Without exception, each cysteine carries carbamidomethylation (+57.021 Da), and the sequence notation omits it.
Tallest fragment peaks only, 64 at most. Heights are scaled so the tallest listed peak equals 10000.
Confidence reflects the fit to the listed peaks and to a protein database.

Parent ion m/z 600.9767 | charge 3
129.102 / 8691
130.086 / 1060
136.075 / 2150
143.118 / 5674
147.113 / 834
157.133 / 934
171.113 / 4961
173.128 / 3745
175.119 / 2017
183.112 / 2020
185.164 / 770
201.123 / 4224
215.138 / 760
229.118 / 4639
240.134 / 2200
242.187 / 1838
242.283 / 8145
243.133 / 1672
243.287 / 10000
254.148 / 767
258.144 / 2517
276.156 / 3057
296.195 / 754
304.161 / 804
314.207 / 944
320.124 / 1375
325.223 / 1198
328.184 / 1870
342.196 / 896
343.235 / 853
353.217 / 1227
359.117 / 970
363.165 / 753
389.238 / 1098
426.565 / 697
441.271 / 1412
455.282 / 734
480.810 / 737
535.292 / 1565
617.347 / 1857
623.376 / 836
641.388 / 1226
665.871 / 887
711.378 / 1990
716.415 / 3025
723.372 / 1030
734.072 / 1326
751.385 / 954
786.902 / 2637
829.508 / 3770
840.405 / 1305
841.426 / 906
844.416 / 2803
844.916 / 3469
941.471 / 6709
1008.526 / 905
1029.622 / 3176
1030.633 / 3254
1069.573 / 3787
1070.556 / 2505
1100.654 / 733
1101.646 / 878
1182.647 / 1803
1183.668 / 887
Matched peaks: {"y1": 175.119, "y2": 304.161, "y5": 711.378, "y7": 941.471, "y8": 1069.573, "y8^2": 535.292, "y9": 1182.647, "y12^2": 751.385, "y13^2": 786.902, "y14^2": 844.416, "b2": 229.118, "a2": 201.123, "internal GDF": 320.124, "internal LKT-H2O": 325.223, "internal LKT": 343.235, "internal DAGD": 359.117, "y14^2 isotope": 844.916}
Call: LDAGDFLKTEFFLER (0.99)
Calculated monoisotopic mass: 1799.9094 Da
Matched intensity: 29%
Cleavages seen: 9 of 14
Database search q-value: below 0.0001
Source protein: 4-deoxy-L-threo-5-hexosulose-uronate ketol-isomerase (kduI, A0ABM5LXV4)
Position in protein: 59-73
Taxon: Bacillus atrophaeus
Neutral mass: 1799.908 Da
Stretches of unproven order: G4-F6, T9-E10, F11-L13

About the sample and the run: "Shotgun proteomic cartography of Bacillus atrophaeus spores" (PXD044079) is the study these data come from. Sample organism: Bacillus atrophaeus ATCC 9372. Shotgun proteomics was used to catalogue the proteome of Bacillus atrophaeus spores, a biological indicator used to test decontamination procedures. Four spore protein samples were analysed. The sample: strain: ATCC 9372; material: spores; extract: SDS-PAGE single band, trypsin digest. The protein sample was treated with trypsin for digestion. Spectrometer: Q Exactive HF.